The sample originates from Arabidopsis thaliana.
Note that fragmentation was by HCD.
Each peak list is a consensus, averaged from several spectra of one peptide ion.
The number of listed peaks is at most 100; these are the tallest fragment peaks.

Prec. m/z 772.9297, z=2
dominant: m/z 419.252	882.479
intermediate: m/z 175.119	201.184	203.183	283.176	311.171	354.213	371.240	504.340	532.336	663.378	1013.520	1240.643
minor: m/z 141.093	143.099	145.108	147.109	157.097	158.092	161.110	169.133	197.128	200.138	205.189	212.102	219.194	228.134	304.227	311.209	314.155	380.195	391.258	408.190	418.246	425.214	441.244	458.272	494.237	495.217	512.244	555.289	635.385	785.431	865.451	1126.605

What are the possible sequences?
  (itraq8)-NLMPGGVNSPVR [0.99]

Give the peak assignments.
y1 175.119 | y3 371.240 | y4 458.272 | y8 785.431 | y9 882.479 | y10 1013.520 | y11 1126.605 | b1 419.252 | b2 532.336 | b3 663.378 | y1-NH3 158.092 | y3-NH3 354.213 | y4-NH3 441.244 | y5-NH3 555.289 | y9-NH3 865.451 | a1 391.258 | a2 504.340 | a3 635.385 | internal GV 157.097 | internal PV-CO 169.133 | internal PV 197.128 | internal PGG 212.102 | internal PGGV 311.171 | internal PGGVN 425.214 | internal PGGVNS 512.244

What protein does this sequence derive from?
Glutamate-1-semialdehyde 2,1-aminomutase 1, chloroplastic (GSA1, P42799), residues 62 to 73 (other genes whose proteins hold it: 1).

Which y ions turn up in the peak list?
y1, y3, y4, y8, y9, y10 and y11.